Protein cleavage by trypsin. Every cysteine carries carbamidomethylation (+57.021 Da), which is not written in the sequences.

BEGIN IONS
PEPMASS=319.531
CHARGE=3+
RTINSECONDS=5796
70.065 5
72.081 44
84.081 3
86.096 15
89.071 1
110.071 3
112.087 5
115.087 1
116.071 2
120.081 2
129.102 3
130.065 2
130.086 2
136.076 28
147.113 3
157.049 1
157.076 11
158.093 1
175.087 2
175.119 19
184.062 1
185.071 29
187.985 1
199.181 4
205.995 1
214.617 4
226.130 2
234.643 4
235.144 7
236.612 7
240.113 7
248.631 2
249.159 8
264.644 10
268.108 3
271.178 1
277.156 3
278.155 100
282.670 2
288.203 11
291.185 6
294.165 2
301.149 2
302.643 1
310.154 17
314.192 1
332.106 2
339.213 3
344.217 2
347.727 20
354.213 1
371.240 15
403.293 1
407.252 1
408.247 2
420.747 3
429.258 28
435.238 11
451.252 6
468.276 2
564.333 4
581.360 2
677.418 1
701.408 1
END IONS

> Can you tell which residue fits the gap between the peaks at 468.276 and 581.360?
With a residue mass of 113.084, leucine or isoleucine (L/I) matches the gap of 113.084.

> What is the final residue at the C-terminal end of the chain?
Arginine (R)

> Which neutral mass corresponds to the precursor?
955.571 Da, which is the difference m/z − 1.00728 multiplied by 3.

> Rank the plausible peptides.
VYLIHRR
Reliability: 99%
Also possible: none

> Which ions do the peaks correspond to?
y1 at 175.119, y3 at 468.276, y3^2+ at 234.643, y4 at 581.360, y4^2+ at 291.185, y5^2+ at 347.727, y6^2+ at 429.258, y1-17 at 158.093, y2-17 at 314.192, y3-17 at 451.252, y3-17^2+ at 226.130, y4-17 at 564.333, y4-17^2+ at 282.670, y5-17 at 677.418, y5-17^2+ at 339.213, y6-17^2+ at 420.747, a2 at 235.144, internal YL-28 at 249.159, internal YL at 277.156, internal HR at 294.165, internal IHR at 407.252, V immonium at 72.081, L/I immonium at 86.096, H immonium at 110.071, R-17 immonium at 112.087, Y immonium at 136.076

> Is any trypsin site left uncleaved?
Cleavage was missed after R6, for a total of 1.